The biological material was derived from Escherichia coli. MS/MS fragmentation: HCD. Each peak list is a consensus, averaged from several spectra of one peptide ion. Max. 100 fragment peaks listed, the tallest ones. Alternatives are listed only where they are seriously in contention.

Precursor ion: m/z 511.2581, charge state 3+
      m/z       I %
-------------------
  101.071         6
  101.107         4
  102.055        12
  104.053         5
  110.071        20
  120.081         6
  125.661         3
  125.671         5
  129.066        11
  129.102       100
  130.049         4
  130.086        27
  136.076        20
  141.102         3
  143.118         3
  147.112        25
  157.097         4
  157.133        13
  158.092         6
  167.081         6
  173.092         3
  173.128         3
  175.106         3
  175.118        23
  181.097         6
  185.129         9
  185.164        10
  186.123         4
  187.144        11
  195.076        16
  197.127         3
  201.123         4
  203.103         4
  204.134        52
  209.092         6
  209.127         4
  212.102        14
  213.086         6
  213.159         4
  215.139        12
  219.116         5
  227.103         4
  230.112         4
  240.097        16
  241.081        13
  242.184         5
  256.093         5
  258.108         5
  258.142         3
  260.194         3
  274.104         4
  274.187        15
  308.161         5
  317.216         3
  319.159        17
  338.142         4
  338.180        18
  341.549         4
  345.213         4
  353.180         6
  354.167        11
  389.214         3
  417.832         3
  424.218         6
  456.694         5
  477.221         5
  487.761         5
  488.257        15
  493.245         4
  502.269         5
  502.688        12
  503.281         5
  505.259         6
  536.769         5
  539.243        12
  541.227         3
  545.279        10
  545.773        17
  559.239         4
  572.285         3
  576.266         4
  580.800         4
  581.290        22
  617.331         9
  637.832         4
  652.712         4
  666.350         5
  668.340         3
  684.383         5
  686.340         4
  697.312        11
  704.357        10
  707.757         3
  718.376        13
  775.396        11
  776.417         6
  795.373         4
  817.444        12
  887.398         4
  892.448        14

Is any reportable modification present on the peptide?
Yes (deamidation on N5 and deamidation on N12).

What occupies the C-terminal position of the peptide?
Lysine, written K.

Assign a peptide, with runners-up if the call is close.
QELAN(+0.98)GTLKQEN(+0.98)GK - almost certain

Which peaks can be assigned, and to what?
147.112 y1, 204.134 y2, 319.159 y3, 576.266 y5, 704.357 y6, 817.444 y7, 488.257 y9++, 545.773 y10++, 581.290 y11++, 637.832 y12++, 258.108 b2, 129.102 y1-H2O, 130.086 y1-NH3, 186.123 y2-H2O, 559.239 y5-NH3, 686.340 y6-H2O, 536.769 y10-H2O++, 572.285 y11-H2O++, 240.097 b2-H2O, 241.081 b2-NH3, 353.180 b3-H2O, 354.167 b3-NH3, 424.218 b4-H2O, 539.243 b5-H2O, 697.312 b7-H2O, 101.071 a1, 230.112 a2, 505.259 precursor-H2O+++, 256.093 int N(+0.98)GT-H2O, 274.104 int N(+0.98)GT, 101.107 Imm-K, 102.055 Imm-E